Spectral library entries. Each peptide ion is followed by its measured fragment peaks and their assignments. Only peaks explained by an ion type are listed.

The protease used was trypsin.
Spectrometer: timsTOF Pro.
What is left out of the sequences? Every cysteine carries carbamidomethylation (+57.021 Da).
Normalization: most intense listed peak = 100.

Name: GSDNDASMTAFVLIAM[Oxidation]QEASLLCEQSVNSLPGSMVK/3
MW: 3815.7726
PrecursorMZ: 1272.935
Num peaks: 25
377.219 3 y(3)
618.327 100 y(6)
731.410 15 y(7)
778.276 4 b(8)
818.446 10 y(8)
881.449 3 y(16)²⁺
932.483 17 y(9)
960.480 4 y(18)²⁺
1031.547 3 y(10)
1089.032 2 y(20)²⁺
1097.399 4 b(11)
1118.582 3 y(11)
1196.484 2 b(12)
1535.707 7 y(14)
1848.939 3 y(17)
2150.966 8 b(21)-H2O
2282.041 8 b(22)
2324.079 6 y(21)
2395.118 17 y(22)
2508.201 4 y(23)
2621.305 8 y(24)
3086.356 7 b(29)
3182.433 7 b(30)-NH3
3199.452 10 b(30)
3816.757 46 precursor
Confidence: confident, 98%

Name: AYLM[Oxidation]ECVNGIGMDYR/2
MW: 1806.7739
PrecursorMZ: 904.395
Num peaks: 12
338.182 25 y(2)
453.209 18 y(3)
624.264 30 b(5)
641.272 100 y(5)
754.344 35 y(6)
787.351 19 y(13)²⁺
811.369 64 y(7)
872.392 46 precursor-CH4SO²⁺
925.427 33 y(8)
1024.489 52 y(9)
1313.564 18 y(11)
1460.593 62 y(12)
Confidence: confident, 99%